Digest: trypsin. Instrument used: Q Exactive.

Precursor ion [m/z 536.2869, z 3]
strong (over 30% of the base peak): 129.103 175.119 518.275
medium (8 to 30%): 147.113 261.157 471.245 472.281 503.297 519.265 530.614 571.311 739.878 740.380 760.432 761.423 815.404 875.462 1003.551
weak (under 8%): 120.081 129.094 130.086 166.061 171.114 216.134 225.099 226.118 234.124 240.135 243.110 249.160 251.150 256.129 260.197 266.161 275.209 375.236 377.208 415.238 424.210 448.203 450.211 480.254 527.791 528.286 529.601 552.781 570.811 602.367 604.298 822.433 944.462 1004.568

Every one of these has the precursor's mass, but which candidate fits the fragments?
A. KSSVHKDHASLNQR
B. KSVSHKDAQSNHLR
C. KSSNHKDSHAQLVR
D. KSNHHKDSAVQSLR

Pick D, KSNHHKDSAVQSLR. b and y ion matches: 3 for A, 3 for B, 3 for C and 14 for D.

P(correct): 0.99
Peaks accounted for: 175.119 (y_1) | 375.236 (y_3) | 503.297 (y_4) | 602.367 (y_5) | 760.432 (y_7) | 875.462 (y_8) | 1003.551 (y_9) | 570.811 (y_10 2+) | 739.878 (y_13 2+) | 216.134 (b_2) | 234.124 (b_4 2+) | 604.298 (b_5) | 424.210 (b_7 2+) | 552.781 (b_10 2+) | 450.211 (b_4-NH3) | 530.614 (precursor-NH3 3+) | 571.311 (y_10 2+ isotope)